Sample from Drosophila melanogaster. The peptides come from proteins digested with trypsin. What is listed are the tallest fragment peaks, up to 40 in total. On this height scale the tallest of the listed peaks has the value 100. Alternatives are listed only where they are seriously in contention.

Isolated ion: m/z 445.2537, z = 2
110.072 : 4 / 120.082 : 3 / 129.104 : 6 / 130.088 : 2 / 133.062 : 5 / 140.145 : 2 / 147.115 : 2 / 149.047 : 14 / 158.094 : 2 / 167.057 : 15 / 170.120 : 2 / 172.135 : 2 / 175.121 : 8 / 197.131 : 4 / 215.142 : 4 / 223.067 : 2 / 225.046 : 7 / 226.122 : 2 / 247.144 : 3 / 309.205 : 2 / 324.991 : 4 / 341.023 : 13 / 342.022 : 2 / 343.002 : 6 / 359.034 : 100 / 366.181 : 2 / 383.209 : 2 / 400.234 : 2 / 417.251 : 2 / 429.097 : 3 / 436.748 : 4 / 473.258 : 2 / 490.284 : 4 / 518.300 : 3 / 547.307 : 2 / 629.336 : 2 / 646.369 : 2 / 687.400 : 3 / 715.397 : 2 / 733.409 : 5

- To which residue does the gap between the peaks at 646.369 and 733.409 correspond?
  Subtraction gives 87.040, which matches the residue mass of serine (S) (87.032).

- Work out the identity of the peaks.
  imm(F) (120.082); y1-NH3 (158.094); y1 (175.121); y3-NH3 (383.209); y3 (400.234); precursor-NH3 2+ (436.748); b4-NH3 (473.258); b4 (490.284); y4 (547.307); y5 (646.369); a6 (687.400); b6 (715.397); y6 (733.409)

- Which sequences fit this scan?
  RSVFPQR (very strong, 99%)

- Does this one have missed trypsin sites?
  Missed after R1; count 1.

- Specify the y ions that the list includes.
  y1, y3, y4, y5 and y6.

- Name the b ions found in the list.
  b4 and b6.

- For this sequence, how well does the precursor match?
  The error is -0.2 ppm relative to the theoretical m/z of 445.2538.